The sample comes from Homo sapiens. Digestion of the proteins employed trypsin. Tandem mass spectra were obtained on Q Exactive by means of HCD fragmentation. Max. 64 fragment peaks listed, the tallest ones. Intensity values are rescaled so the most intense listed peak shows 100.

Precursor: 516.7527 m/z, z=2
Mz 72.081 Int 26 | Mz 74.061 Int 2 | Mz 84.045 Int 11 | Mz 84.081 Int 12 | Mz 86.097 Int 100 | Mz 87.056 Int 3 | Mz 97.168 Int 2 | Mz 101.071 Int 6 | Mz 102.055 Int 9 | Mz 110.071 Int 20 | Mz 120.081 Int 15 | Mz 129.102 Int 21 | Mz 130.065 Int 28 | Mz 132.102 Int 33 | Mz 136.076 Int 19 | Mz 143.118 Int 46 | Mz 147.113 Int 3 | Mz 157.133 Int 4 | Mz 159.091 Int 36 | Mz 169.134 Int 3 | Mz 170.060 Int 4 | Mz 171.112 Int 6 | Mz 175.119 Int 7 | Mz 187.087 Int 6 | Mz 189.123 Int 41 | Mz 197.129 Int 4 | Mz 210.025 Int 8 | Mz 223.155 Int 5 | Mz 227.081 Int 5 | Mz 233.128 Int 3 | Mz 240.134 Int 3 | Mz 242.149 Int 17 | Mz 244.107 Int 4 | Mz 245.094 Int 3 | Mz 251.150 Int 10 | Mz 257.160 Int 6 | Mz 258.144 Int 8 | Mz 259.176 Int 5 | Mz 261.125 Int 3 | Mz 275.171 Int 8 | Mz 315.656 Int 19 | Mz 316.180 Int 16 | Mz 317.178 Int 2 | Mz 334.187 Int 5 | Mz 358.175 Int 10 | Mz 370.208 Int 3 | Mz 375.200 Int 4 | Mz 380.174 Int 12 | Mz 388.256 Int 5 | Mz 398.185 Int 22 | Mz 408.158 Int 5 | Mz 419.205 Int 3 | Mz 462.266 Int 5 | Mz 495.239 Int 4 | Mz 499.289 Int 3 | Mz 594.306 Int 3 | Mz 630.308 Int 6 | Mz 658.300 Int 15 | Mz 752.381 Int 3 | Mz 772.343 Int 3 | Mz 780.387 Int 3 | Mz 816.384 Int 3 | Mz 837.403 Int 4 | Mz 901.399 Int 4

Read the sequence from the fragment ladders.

Neutral precursor mass: 1031.491 Da, from m/z 516.7527 at charge 2+.

The y series is read from the C-terminus and starts from water plus a proton (19.018):
y1 132.102: +113.084 = L/I
y2 189.123: +57.021 = G
y3 375.200: +186.077 = W
MH+ - last y ion: 657.30 = a stretch of undetermined residues

For the b series, read from the N-terminus and start from a proton (1.007):
b2 251.150: +250.143 = a gap that may be H + L/I (this step gives no order)
b3 398.185: +147.035 = M(+15.99)
b4 495.239: +97.054 = P
b5 658.300: +163.061 = Y
b7 901.399: +243.099 = a gap that may be D + Q, or E + N, or G + W (this step gives no order)
What remains between the final b ion and the whole peptide (MH+, less water)? 113.09 = L/I

Putting the steps together: {250.143}M[Oxidation]PYWGL. This is not a full sequence. L stands for leucine or isoleucine, which have the same mass.

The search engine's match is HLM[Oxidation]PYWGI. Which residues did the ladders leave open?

250.143: HL, 250.143 by calculation
Peptide mass: 1031.490 Da (calculated).

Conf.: 99%
Fragment assignments: 132.102 y1, 189.123 y2, 375.200 y3, 251.150 b2, 398.185 b3, 495.239 b4, 658.300 b5, 901.399 b7, 171.112 y2-18, 334.187 b3-64, 380.174 b3-18, 594.306 b5-64, 780.387 b6-64, 837.403 b7-64, 223.155 a2, 630.308 a5, 244.107 int WG, 245.094 int M[Oxidation]P, 261.125 int LM[Oxidation], 408.158 int M[Oxidation]PY, 86.097 imm L/I, 110.071 imm H, 136.076 imm Y, 159.091 imm W